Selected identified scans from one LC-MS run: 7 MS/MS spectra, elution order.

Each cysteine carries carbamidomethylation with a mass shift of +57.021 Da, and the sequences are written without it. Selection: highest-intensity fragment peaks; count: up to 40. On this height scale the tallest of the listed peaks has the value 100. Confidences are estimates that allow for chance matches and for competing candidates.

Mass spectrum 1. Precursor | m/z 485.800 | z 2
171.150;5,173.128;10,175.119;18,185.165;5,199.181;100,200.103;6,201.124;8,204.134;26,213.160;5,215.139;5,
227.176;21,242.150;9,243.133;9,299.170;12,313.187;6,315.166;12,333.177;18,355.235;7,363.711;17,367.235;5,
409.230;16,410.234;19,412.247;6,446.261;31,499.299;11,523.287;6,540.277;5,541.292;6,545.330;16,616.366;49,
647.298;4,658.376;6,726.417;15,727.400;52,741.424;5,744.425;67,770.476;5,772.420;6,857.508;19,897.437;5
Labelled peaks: y2 +GK = 204.134 | y3 +E = 333.177 | y4 +L = 446.261 | y5 +V = 545.330 | y6 +A = 616.366 | y7 +Q = 744.425 | y8 +I = 857.508 | b2 +II = 227.176 | b3 +Q = 355.235 | y3-H2O = 315.166 | y7-H2O = 726.417 | y7-NH3 = 727.400 | y7-H2O²⁺ = 363.711 | a2 = 199.181 | int(VL-CO) = 185.165 | int(QA) = 200.103 | int(VL) = 213.160 | int(LE-CO) = 215.139 | int(IQ) = 242.150 | int(LE) = 243.133 | int(QAV) = 299.170 | int(IQA) = 313.187
Candidates:
  IIQAVLEGK (confident)
Species: Aquifex aeolicus

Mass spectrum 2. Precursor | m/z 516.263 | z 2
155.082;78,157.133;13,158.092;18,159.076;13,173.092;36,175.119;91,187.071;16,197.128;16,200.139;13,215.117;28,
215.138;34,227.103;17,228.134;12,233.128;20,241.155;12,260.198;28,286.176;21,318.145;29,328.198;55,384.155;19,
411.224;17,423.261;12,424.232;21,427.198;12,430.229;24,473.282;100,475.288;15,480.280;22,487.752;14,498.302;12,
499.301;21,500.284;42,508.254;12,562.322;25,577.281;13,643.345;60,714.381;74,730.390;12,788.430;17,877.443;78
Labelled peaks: y2 +LK = 260.198 | y3 +Y = 423.261 | y4 +G = 480.280 | y5 +Y = 643.345 | y6 +A = 714.381 | y7 +Y = 877.443 | y8²⁺ +P = 487.752 | b2 +GP = 155.082 | b3 +Y = 318.145 | int(YGY) = 384.155
Candidates:
  GPYAYGYLK (confident)
Species: Aquifex aeolicus

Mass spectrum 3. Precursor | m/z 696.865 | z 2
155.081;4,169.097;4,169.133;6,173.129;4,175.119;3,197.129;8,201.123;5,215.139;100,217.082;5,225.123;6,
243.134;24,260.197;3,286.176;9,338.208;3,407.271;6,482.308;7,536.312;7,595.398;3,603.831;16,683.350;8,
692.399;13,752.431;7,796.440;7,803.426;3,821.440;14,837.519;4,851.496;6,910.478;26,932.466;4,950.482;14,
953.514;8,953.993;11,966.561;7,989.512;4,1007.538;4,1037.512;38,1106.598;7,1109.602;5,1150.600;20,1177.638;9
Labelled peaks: y2 +LK = 260.197 | y4 +EF = 536.312 | y6 +GV = 692.399 | y7 +E = 821.440 | y8 +E = 950.482 | y9 +S = 1037.512 | y10 +L = 1150.600 | b2 +EL = 243.134 | y7-H2O = 803.426 | y8-H2O = 932.466 | b2-H2O = 225.123 | b3-H2O = 338.208 | a2 = 215.139 | int(LS-CO) = 173.129 | int(LS) = 201.123 | int(SE) = 217.082
Candidates:
  ELLSEEGVEFLK (confident)
Species: Aquifex aeolicus

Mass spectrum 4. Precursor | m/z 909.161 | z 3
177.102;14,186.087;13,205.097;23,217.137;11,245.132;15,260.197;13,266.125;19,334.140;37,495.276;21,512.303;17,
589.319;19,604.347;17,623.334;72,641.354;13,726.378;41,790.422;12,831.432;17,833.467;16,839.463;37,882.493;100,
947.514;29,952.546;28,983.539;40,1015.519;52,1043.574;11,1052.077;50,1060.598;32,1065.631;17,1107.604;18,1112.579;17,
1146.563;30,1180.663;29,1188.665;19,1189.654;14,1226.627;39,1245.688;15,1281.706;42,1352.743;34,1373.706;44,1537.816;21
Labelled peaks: y2 +IK = 260.197 | y5 +AEE = 589.319 | y6 +H = 726.378 | y7 +I = 839.463 | y8 +I = 952.546 | y9 +I = 1065.631 | y10 +D = 1180.663 | y11 +T = 1281.706 | y11²⁺ = 641.354 | y12 +A = 1352.743 | y14 +GQ = 1537.816 | y20²⁺ = 1052.077 | b2 +IM = 245.132 | b4 +IH = 495.276 | b5 +Q = 623.334 | b7 +PL = 833.467 | b9 +GG = 947.514 | b10 +I = 1060.598 | b11 +Q = 1188.665 | b12 +G = 1245.688 | b10-NH3 = 1043.574 | a2 = 217.137 | int(QG) = 186.087 | int(HQ) = 266.125
Candidates:
  IMIHQPLGGIQGQATDIIIHAEEIK (confident)
Species: Aquifex aeolicus

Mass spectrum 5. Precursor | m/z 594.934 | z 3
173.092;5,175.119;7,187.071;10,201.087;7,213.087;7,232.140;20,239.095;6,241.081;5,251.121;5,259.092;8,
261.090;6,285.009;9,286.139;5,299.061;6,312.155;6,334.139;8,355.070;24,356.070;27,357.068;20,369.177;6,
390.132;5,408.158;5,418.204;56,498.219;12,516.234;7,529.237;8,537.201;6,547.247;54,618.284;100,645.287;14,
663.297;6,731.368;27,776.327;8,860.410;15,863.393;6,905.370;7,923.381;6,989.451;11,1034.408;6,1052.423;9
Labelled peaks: y1 +R = 175.119 | y2 +G = 232.140 | y4 +GE = 418.204 | y5 +E = 547.247 | y6 +A = 618.284 | y7 +I = 731.368 | y8 +E = 860.410 | y9 +E = 989.451 | b5 = 516.234 | b6 +F = 663.297 | b8 +ME = 923.381 | b9 +E = 1052.423 | y5-H2O = 529.237 | b2-H2O = 213.087 | b3-H2O = 312.155 | b4-H2O = 369.177 | b5-H2O = 498.219 | b6-H2O = 645.287 | b7-H2O = 776.327 | b8-H2O = 905.370 | b9-H2O = 1034.408 | int(AE-CO) = 173.092 | int(GE) = 187.071 | int(AE) = 201.087 | int(EE-H2O) = 241.081 | int(EE) = 259.092 | int(ME) = 261.090 | int(VGE) = 286.139 | int(GEF) = 334.139 | int(MEE) = 390.132 | int(EFM) = 408.158 | int(EFME) = 537.201
Candidates:
  ETVGEFMEEIAEGEGR (confident)
Species: Aquifex aeolicus

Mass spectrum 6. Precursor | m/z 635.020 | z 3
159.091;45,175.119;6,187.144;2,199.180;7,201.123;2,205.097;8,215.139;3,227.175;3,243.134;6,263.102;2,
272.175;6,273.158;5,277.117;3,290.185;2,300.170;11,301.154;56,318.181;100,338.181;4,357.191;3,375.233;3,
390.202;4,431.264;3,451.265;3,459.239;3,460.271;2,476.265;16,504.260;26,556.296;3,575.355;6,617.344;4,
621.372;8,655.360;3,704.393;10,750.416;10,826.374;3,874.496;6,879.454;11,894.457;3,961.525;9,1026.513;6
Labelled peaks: y1 +R = 175.119 | y3 +IS = 375.233 | y5 +SI = 575.355 | y6 +E = 704.393 | y8 +GI = 874.496 | y9 +S = 961.525 | b2 +II = 227.175 | b5 +EEA = 556.296 | b6 +V = 655.360 | a2 = 199.180
Candidates:
  IIEEAVSTVSGIESIISR (probable)
Species: Aquifex aeolicus

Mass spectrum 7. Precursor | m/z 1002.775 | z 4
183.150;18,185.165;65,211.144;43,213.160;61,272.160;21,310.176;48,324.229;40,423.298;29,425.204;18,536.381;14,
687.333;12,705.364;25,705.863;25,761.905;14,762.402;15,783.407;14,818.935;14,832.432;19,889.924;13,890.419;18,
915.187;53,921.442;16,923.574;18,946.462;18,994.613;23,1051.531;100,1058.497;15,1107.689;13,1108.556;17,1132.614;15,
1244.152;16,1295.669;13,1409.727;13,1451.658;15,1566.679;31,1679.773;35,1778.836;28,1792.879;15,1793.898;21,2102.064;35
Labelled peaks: y2 +YK = 310.176 | y3 +D = 425.204 | y5 +YV = 687.333 | y7 +AY = 921.442 | y8 +H = 1058.497 | y11 +TYE = 1451.658 | y12 +D = 1566.679 | y13 +I = 1679.773 | y14 +V = 1778.836 | y14²⁺ = 889.924 | y15²⁺ +I = 946.462 | y17 +PL = 2102.064 | y17²⁺ = 1051.531 | b2 +LV = 213.160 | b11 = 1132.614 | b12 +Y = 1295.669 | b13 +N = 1409.727 | b13²⁺ = 705.364 | b14²⁺ +L = 761.905 | b16-NH3²⁺ = 832.432 | a2 = 185.165 | int(IP-CO) = 183.150 | int(IP) = 211.144 | int(LTG) = 272.160 | int(LIP) = 324.229 | int(PLIV) = 423.298 | int(PLIVI) = 536.381 | b13²⁺ M+1 = 705.863 | b14²⁺ M+1 = 762.402 | y14²⁺ M+1 = 890.419
Candidates:
  LVVNGLDAHNVYNLTGLIPLIVIDTYEHAYYVDYK (probable)
Species: Aquifex aeolicus

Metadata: Sample: Aquifex aeolicus. Shotgun proteomic profiling of the chemolithoautotrophic hyperthermophile Aquifex aeolicus grown on hydrogen, thiosulfate and CO2, to check which carbon fixation enzymes (reverse TCA cycle, putative Wood-Ljungdahl-like pathway) are produced. These two runs are duplicate total-protein extracts prepared with the S-Trap method; there is no experimental contrast. The protease used was trypsin. Mass spectrometer Q Exactive, fragmentation HCD.